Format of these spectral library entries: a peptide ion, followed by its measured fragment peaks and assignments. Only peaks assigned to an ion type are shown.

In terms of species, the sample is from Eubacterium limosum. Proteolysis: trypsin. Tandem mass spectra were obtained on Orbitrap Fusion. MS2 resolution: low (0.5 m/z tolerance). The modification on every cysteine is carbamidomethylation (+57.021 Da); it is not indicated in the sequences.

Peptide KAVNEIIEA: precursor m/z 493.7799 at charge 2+
- 200.13 (25) = b2
- 201.07 (203) = y2-H2O
- 219.03 (150) = y2
- 299.25 (31) = b3
- 332.17 (89) = y3
- 384.66 (106) = b7²⁺
- 449.37 (999) = b8²⁺
- 484.42 (403) = precursor-H2O²⁺
- 542.32 (32) = b5
- 655.34 (176) = b6
- 656.41 (91) = b6+i
- 768.41 (619) = b7
- 769.39 (340) = b7+i
- 787.40 (35) = y7
- 897.47 (133) = b8
Confidence: almost certain

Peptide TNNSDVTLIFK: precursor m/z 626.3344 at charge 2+
- 199.13 (44) = b2-NH3
- 216.06 (264) = b2
- 294.15 (496) = y2
- 330.18 (63) = b3
- 400.20 (60) = b4-NH3
- 407.27 (328) = y3
- 408.33 (45) = y3+i
- 417.18 (158) = b4
- 520.39 (170) = y4
- 521.36 (48) = y4+i
- 532.18 (146) = b5
- 576.01 (133) = y10²⁺
- 614.23 (166) = b6-NH3
- 617.16 (794) = precursor-H2O²⁺
- 621.37 (274) = y5
- 720.41 (267) = y6
- 721.42 (94) = y6+i
- 828.36 (110) = b8-NH3
- 835.43 (387) = y7
- 836.45 (190) = y7+i
- 922.47 (516) = y8
- 923.47 (274) = y8+i
- 940.47 (107) = b9-H2O
- 941.43 (220) = b9-NH3
- 958.51 (248) = b9
- 959.45 (68) = b9+i
- 1019.53 (114) = y9-NH3
- 1036.54 (999) = y9
- 1037.49 (356) = y9+i
- 1088.53 (106) = b10-NH3
Confidence: almost certain

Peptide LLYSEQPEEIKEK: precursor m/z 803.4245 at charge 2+
- 390.22 (109) = b3
- 404.19 (107) = y3
- 499.32 (92) = y4-H2O
- 517.31 (206) = y4
- 578.26 (91) = a5
- 588.26 (74) = b5-H2O
- 606.34 (127) = b5
- 646.22 (157) = y5
- 690.51 (999) = y11²⁺
- 734.32 (415) = b6
- 758.35 (67) = y6-NH3
- 794.51 (280) = precursor-H2O²⁺
- 872.41 (799) = y7
- 873.48 (418) = y7+i
- 932.51 (91) = a8
- 983.42 (326) = y8-NH3
- 984.54 (110) = y8-NH3+i
- 1000.59 (148) = y8
- 1129.56 (105) = y9
- 1202.55 (175) = b10
- 1216.46 (323) = y10
- 1217.52 (107) = y10+i
- 1379.53 (160) = y11
- 1380.60 (64) = y11+i
- 1459.70 (83) = b12
Confidence: almost certain